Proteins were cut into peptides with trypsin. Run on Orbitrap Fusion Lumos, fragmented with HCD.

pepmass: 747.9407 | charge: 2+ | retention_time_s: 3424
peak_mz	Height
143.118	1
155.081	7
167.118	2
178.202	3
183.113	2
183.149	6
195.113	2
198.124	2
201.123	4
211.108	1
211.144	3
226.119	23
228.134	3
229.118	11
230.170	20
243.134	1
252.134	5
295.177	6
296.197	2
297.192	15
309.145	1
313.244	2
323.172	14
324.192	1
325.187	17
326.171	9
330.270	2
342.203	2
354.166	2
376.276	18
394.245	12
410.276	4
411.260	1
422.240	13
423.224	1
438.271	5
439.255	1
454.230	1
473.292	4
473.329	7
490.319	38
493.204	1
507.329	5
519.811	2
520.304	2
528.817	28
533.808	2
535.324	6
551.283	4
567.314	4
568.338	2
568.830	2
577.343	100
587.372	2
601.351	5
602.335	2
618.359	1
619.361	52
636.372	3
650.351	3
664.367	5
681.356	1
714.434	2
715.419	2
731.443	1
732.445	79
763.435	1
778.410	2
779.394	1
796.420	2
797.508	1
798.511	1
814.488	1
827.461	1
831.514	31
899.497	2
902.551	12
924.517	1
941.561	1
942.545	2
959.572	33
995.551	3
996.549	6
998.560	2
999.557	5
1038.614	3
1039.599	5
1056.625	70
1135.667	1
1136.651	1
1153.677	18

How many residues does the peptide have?
Peptide length = 12 residues.

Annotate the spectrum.
y_1 376.276, y_2 490.319, y_3 619.361, y_4 732.445, y_5 831.514, y_6 902.551, y_7 959.572, y_8 1056.625, y_8++ 528.817, y_9 1153.677, y_9++ 577.343, b_2 229.118, b_3 342.203, b_4 439.255, b_7 664.367, b_8 763.435, y_2-NH3 473.292, y_3-H2O 601.351, y_3-NH3 602.335, y_4-H2O 714.434, y_4-NH3 715.419, y_5-NH3 814.488, y_7-H2O 941.561, y_7-NH3 942.545, y_8-H2O 1038.614, y_8-NH3 1039.599, y_8-H2O++ 519.811, y_8-NH3++ 520.304, y_9-H2O 1135.667, y_9-NH3 1136.651, y_9-H2O++ 568.338, y_9-NH3++ 568.830, b_2-H2O 211.108, b_3-H2O 324.192, a_2 201.123, a_4 411.260, a_7 636.372, int PG 155.081, int PP-CO 167.118, int IP-CO 183.149, int PP 195.113, int IP 211.144, int PGA 226.119, int GAV 228.134, int LE 243.134, int PPG 252.134, int PPGA 323.172, int PGAV 325.187, int DIP 326.171, int PPGAV 422.240, int DIPP 423.224, int PGAVL 438.271, int PPGAVL 535.324, int PGAVLE 567.314, tag ion 230.170

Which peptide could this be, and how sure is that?
IDIPPGAVLENK(+229.16) (99%)

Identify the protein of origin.
UTP--glucose-1-phosphate uridylyltransferase (Ugp2, Q91ZJ5), residues 486 to 497.

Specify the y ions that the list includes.
y1, y2, y3, y4, y5, y6, y7, y8 and y9.

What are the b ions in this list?
b2, b3, b4, b7 and b8.

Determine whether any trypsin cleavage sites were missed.
No.